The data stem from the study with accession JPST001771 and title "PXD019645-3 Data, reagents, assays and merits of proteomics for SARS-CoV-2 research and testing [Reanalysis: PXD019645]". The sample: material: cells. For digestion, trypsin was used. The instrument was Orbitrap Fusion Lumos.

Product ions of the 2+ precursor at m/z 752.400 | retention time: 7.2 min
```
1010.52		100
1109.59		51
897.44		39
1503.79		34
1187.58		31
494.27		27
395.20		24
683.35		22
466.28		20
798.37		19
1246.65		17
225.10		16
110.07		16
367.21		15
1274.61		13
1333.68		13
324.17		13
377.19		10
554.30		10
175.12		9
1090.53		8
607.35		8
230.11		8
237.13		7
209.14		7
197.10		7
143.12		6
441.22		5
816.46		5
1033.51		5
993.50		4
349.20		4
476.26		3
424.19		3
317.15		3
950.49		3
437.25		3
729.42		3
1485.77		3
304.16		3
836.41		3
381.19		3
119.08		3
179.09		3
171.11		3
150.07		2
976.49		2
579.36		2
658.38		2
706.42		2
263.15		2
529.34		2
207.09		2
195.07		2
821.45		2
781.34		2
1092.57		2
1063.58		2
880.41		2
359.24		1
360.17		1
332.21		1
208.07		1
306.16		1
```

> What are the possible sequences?
* GISHVIVDEIHER	confident

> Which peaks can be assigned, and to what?
1010.52: y8; 1109.59: y9; 897.44: y7; 1503.79: parent; 494.27: b5; 395.20: b4; 683.35: y5; 466.28: a5; 798.37: y6; 1246.65: y10; 225.10: internal SH; 110.07: immonium H; 367.21: a4; 1333.68: y11; 324.17: internal SHV; 377.19: b4-H2O; 554.30: y4; 175.12: y1; 607.35: b6; 237.13: internal HV; 209.14: internal HV-CO; 197.10: internal SH-CO; 143.12: a2; 441.22: y3; 993.50: y8-NH3; 476.26: b5-H2O; 424.19: y3-NH3; 950.49: b9; 437.25: internal ISHV; 304.16: y2; 171.11: b2; 579.36: a6; 706.42: b7; 207.09: internal SH-H2O; 821.45: b8; 781.34: y6-NH3; 1092.57: y9-NH3; 1063.58: b10; 880.41: y7-NH3; 306.16: internal SHV-H2O
Probable co-eluting peptide: TQSPGGC(+57.02)SAEAVLAR, charge 2, m/z 752.36; its peaks: 230.11: b2; 317.15: b3; 359.24: y3; 529.34: y5; 729.42: y7; 816.46: y8; 976.49: y9; 1033.51: y10; 1090.53: y11; 1187.58: y12; 1274.61: y13